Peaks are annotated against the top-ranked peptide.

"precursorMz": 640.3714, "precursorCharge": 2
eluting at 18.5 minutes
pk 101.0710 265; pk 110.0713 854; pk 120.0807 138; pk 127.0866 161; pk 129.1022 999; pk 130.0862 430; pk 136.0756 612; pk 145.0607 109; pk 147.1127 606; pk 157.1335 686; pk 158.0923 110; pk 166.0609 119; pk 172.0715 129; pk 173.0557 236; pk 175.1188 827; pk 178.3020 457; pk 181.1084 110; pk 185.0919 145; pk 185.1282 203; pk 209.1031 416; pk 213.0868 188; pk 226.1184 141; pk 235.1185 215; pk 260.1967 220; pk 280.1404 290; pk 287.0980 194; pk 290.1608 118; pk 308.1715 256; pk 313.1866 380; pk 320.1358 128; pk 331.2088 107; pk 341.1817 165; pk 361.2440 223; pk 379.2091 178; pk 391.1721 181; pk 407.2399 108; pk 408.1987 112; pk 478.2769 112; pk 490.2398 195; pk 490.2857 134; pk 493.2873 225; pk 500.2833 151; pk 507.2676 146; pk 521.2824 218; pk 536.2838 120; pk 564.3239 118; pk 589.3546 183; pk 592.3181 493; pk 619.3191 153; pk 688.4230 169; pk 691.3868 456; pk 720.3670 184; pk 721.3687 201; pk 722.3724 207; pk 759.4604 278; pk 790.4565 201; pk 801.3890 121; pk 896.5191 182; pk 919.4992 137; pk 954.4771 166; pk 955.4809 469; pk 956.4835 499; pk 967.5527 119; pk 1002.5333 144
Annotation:
- y1+, 147.11
- y2+, 260.20
- y3+, 361.24
- y4+, 490.29
- y5+, 589.35
- y6+, 688.42
- y7+, 759.46
- y8+, 896.52
- y9+, 967.55
- b2+, 185.13
- b3+, 313.19
- b5+, 521.28
- b6+, 592.32
- b7+, 691.39
- b8+, 790.46
- b9+, 919.50
- y1-H2O+, 129.10
- y1-NH3+, 130.09
- b10-H2O+, 1002.53
- a2+, 157.13
- a5+, 493.29
- a6+, 564.32
- int AHA, 280.14
- int HAV, 308.17
- int AHAV, 379.21
- int HAVV, 407.24
- int QAHA, 408.20
- imm(Q), 101.07
- imm(H), 110.07
Top candidate: AIQAHAVVETLK, 99%
PTMs: none | Formula: C57H98N16O17 | Theoretical neutral mass: 1278.7296 Da | Precursor mass error: -1.0 ppm | Intensity explained: 53% | Backbone bonds with an ion: 10 of 11 | Taxon: Scylla paramamosain | Precursor neutral mass: 1278.728 Da | Order not fixed by the main ion series: A1-I2

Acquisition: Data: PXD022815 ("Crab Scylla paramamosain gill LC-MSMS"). The sample material stems from Scylla paramamosain. The protein sample was treated with trypsin for digestion. Which instrument and fragmentation? Orbitrap Fusion Lumos and HCD.